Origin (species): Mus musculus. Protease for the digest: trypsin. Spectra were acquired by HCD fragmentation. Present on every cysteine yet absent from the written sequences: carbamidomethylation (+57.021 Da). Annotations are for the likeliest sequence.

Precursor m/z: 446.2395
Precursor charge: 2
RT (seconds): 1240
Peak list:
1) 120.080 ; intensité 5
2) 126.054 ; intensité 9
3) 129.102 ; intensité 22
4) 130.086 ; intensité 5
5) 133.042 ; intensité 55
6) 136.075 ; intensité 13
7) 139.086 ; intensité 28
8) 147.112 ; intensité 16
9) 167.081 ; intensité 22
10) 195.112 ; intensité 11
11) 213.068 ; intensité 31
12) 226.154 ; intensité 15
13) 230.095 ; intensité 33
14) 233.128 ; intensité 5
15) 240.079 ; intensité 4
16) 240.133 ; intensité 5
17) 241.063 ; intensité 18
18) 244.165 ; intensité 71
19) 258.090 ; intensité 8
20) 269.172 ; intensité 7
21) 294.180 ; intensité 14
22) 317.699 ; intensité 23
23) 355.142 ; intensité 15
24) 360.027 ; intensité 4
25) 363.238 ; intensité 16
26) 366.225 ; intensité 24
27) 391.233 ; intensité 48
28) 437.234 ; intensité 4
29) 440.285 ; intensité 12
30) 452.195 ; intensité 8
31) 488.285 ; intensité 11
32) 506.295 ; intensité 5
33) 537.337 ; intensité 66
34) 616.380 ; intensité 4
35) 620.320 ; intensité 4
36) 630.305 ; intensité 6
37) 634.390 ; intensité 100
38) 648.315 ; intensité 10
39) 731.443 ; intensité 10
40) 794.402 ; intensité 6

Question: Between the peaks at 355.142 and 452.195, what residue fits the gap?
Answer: The peaks are 97.053 apart, matching proline (P) with residue mass 97.053.

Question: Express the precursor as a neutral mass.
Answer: 890.464 Da, from (m/z − 1.00728) × 2.

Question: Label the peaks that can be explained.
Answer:
- y1-H2O, 129.102
- y1-NH3, 130.086
- a1, 133.042
- y1, 147.112
- int(PP), 195.112
- y2-H2O, 226.154
- a2, 230.095
- b2-H2O, 240.079
- y2, 244.165
- b2, 258.090
- y5²⁺, 269.172
- int(PPV), 294.180
- y6²⁺, 317.699
- b3, 355.142
- y7²⁺, 366.225
- int(PPPV), 391.233
- precursor-H2O²⁺, 437.234
- y4, 440.285
- b4, 452.195
- int(PPPPV), 488.285
- y5, 537.337
- a6, 620.320
- b6-H2O, 630.305
- y6, 634.390
- b6, 648.315
- y7, 731.443

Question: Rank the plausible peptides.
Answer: CPPPPVPK - near certain

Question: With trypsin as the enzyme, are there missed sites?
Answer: Missed cleavages: none.

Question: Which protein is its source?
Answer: Beta-2-glycoprotein 1 (Apoh, Q01339), residues 142 to 149; number of other genes with the same peptide: 1.